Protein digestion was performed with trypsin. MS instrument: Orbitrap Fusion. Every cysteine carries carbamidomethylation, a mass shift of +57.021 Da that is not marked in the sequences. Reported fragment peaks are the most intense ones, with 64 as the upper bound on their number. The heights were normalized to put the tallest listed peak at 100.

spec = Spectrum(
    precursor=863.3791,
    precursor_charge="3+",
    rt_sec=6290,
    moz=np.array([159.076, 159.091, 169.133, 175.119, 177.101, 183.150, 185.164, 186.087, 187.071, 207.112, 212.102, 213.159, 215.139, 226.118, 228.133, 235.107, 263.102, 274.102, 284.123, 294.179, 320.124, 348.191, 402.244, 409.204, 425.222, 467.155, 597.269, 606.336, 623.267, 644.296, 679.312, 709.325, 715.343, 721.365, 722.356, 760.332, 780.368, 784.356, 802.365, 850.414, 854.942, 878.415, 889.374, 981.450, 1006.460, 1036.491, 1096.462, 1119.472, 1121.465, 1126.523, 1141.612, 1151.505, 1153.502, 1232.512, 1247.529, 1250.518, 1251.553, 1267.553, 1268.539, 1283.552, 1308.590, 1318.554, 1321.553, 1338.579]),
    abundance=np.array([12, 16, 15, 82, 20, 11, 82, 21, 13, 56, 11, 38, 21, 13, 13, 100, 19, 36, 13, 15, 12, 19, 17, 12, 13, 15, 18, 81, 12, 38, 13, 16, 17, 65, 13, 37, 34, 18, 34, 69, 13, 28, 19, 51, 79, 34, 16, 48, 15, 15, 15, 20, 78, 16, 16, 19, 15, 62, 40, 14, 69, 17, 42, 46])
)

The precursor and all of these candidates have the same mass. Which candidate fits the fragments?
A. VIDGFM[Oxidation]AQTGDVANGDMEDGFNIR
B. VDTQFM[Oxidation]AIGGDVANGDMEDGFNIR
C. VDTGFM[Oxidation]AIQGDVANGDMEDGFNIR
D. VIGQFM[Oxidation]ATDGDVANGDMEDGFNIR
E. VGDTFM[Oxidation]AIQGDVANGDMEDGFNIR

Choose A, VIDGFM[Oxidation]AQTGDVANGDMEDGFNIR. Looking at matched b and y ions, we get 15 for A, 12 for B, 12 for C, 13 for D and 12 for E.

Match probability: 90%
Ion assignments:
175.12	y1
402.24	y3
606.34	y5
721.37	y6
850.41	y7
981.45	y8
1096.46	y9
1153.50	y10
1267.55	y11
1338.58	y12
213.16	b2
679.31	b6
878.42	b8
1036.49	b10
1151.51	b11
1250.52	y11-NH3
1321.55	y12-NH3
185.16	a2
159.08	TG internal
186.09	AN internal
228.13	NI internal
274.10	TGD internal
320.12	DGF internal